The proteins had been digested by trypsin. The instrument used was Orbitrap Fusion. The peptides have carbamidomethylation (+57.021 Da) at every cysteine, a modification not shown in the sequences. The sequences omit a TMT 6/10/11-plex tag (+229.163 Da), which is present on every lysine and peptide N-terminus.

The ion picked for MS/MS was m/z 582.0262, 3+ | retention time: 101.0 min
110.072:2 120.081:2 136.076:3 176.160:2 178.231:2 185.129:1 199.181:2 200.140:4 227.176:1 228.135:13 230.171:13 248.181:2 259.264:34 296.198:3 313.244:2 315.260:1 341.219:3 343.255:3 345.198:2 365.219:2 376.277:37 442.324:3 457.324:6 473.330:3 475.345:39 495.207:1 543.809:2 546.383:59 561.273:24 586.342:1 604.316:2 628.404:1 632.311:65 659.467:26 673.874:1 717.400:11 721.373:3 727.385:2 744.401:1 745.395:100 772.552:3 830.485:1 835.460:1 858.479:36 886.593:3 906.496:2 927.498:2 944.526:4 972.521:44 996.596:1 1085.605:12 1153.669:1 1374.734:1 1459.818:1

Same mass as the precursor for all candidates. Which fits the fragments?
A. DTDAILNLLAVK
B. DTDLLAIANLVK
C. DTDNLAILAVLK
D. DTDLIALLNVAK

A; DTDAILNLLAVK.

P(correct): 0.99
Fragment assignments:
376.277,y1
475.345,y2
546.383,y3
659.467,y4
772.552,y5
886.593,y6
345.198,b1
561.273,b3
632.311,b4
745.395,b5
858.479,b6
972.521,b7
1085.605,b8
727.385,b5-H2O
604.316,a4
717.400,a5
830.485,a6
944.526,a7
185.129,int AI
199.181,int IL-CO
200.140,int LN-CO
227.176,int IL
228.135,int LN
341.219,int ILN
230.171,whole tag